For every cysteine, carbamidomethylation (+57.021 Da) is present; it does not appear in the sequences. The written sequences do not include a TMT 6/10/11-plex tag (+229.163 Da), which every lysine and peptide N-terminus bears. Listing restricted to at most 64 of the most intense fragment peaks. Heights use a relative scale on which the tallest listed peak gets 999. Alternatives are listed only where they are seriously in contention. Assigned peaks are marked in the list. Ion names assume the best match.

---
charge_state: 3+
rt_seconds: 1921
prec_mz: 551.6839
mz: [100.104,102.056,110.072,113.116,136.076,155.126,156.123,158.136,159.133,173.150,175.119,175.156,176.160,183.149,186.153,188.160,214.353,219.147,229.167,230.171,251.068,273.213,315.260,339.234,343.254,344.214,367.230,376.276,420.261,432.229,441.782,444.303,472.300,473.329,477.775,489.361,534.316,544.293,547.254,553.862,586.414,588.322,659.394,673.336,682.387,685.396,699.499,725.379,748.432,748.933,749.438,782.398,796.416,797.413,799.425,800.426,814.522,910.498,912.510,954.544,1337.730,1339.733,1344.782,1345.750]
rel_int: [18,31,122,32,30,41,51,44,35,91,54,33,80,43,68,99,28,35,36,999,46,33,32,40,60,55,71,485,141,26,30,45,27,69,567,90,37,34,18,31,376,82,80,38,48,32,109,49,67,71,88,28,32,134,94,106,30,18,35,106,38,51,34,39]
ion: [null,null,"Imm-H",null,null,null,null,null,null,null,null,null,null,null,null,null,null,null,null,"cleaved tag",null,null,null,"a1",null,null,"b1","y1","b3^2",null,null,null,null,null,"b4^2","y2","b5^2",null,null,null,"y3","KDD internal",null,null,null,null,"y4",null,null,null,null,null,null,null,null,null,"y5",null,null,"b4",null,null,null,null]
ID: HKDDIPLK
Conf.: 99%
Modified residues: only the fixed ones
Chemical formula: C67[13C]12H132N15[15N]3O19
Calculated mass: 1652.0230 Da
Error: +4.2 ppm
Backbone bonds with an ion: 6 of 7
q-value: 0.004
Protein: Titin (Ttn, A2ASS6)
Residues: 23971-23978
Protein's organism: Mus musculus
Precursor neutral mass: 1652.030 Da
Specificity: one end was not made by the enzyme
Residues whose order the peaks leave open: K2-D3

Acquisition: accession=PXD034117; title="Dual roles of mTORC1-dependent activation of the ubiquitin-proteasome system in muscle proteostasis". In terms of species, the sample is from Mus musculus. Experimental condition: material: skeletal muscle. Protein digestion was performed with trypsin. Spectrometer: Q Exactive HF.